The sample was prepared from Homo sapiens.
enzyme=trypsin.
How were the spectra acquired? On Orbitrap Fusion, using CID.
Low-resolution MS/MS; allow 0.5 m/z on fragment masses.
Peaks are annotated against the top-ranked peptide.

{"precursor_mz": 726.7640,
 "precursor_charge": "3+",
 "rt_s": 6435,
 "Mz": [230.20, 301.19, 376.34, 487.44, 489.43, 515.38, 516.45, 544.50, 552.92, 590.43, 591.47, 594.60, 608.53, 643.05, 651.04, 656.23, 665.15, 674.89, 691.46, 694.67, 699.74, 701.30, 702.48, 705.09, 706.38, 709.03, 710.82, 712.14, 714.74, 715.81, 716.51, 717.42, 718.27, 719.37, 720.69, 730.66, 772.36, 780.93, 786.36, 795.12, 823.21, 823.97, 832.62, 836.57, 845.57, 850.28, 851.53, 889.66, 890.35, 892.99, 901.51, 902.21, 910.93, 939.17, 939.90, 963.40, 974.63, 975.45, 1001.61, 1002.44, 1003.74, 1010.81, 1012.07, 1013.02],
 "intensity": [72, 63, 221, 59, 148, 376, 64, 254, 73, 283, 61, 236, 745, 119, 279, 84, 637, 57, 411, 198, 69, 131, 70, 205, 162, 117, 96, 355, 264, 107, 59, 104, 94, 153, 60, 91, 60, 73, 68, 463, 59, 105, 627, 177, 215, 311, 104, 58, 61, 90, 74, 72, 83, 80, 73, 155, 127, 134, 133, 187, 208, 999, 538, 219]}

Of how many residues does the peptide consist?
13 residues in total.

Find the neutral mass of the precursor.
2177.270 Da, from (m/z − 1.00728) × 3.

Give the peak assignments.
301.19: b1, 376.34: y1, 489.43: y2, 515.38: b3, 516.45: b3 isotope, 544.50: b6^2, 590.43: y3, 591.47: y3 isotope, 608.53: b7^2, 665.15: b8^2, 719.37: y4, 730.66: b9^2, 795.12: b10^2, 832.62: y10^2, 836.57: b11-H2O^2, 845.57: b11^2, 850.28: y5, 890.35: y11^2, 892.99: b12-H2O^2, 902.21: b12^2, 939.90: y12^2, 963.40: y6

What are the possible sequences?
(tmt)-AVDK(tmt)TNQLMETLK(tmt) - 99%

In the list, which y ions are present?
y1, y2, y3, y4, y5, y6, y10, y11 and y12.

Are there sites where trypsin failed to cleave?
1 missed, following K4.